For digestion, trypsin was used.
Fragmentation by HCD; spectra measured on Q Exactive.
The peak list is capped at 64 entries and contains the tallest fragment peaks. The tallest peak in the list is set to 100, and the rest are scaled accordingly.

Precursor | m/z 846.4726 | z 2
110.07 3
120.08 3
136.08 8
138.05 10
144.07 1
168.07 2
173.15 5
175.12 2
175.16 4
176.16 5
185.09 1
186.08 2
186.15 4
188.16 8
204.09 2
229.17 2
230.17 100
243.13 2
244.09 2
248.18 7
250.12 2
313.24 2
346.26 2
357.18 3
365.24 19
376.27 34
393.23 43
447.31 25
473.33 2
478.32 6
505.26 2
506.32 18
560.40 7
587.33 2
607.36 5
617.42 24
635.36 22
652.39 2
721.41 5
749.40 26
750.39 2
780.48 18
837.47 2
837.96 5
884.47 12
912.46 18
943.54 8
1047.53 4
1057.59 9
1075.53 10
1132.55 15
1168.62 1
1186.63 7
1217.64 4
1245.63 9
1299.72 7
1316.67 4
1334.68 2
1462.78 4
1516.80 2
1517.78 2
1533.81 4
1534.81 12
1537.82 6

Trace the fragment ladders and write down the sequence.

Precursor at m/z 846.4726 and 2+, hence neutral mass 1690.931 Da.

We read the y series from the C-terminus, starting from water plus a proton (19.018):
y1 376.27: +357.25 = K(+229.16)
y2 447.31: +71.04 = A
y3 560.40: +113.09 = L/I
y4 617.42: +57.02 = G
y5 780.48: +163.06 = Y
y6 943.54: +163.06 = Y
y7 1057.59: +114.05 = N
y8 1186.63: +129.04 = E
y9 1299.72: +113.09 = L/I
Beyond the last y ion, up to the whole peptide (MH+): 392.22 = Y with the terminal +229.16

b ions, from the N-terminus, starting at a proton (1.007):
b1 393.23: +392.22 = Y with the terminal +229.16
b2 506.32: +113.09 = L/I
b3 635.36: +129.04 = E
b4 749.40: +114.04 = N
b5 912.46: +163.06 = Y
b6 1075.53: +163.07 = Y
b7 1132.55: +57.02 = G
b8 1245.63: +113.08 = L/I
b9 1316.67: +71.04 = A
From the last b ion up to MH+ less water: 357.26 = K(+229.16)

The peptide in the match is [TMT6plex]-YLENYYGLAK[TMT6plex], at 1690.934 Da by calculation. The ladders do not distinguish L from I.

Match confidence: near certain, 99%
Peak annotations: 136.08 is immonium Y, 230.17 is cleaved tag, 243.13 is int. LE, 244.09 is int. EN, 357.18 is int. LEN, 365.24 is a1, 376.27 is y1, 393.23 is b1, 447.31 is y2, 478.32 is a2, 506.32 is b2, 560.40 is y3, 607.36 is a3, 617.42 is y4, 635.36 is b3, 721.41 is a4, 749.40 is b4, 780.48 is y5, 837.47 is precursor-H2O²⁺, 837.96 is precursor-NH3²⁺, 884.47 is a5, 912.46 is b5, 943.54 is y6, 1047.53 is a6, 1057.59 is y7, 1075.53 is b6, 1132.55 is b7, 1168.62 is y8-H2O, 1186.63 is y8, 1217.64 is a8, 1245.63 is b8, 1299.72 is y9, 1316.67 is b9